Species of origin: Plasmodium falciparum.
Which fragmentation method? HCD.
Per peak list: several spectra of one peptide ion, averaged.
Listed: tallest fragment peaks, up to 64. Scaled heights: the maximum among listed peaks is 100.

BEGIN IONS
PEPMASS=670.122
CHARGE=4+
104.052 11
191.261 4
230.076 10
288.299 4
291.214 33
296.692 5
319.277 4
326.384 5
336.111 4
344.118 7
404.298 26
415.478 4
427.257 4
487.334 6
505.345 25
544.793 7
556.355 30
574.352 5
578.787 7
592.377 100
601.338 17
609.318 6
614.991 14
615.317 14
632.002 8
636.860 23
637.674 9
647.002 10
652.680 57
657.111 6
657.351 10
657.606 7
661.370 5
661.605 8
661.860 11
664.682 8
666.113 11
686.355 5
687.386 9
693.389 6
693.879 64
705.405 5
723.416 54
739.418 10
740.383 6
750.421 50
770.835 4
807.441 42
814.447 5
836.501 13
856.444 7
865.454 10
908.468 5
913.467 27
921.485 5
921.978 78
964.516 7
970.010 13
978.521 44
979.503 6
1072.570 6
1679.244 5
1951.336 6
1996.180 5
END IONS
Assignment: (+144.10)-TQANK(+144.10)QELANINNNLMSTLK(+144.10)
Certainty: confident
Calculated monoisotopic mass: 2676.4594 Da
Matched intensity: 48%
Backbone bonds with an ion: 12 of 19
Order not fixed by the main ion series: T1-E7
Matched peaks: y1 (291.214), y2 (404.298), y3 (505.345), y4 (592.377), y4^2 (296.692), y5 (723.416), y6 (836.501), b7^2 (544.793), b8^2 (601.338), b9^2 (636.860), b10^2 (693.879), b11^2 (750.421), b12^2 (807.441), b14^2 (921.485), y3-18 (487.334), y5-18 (705.405), M immonium (104.052)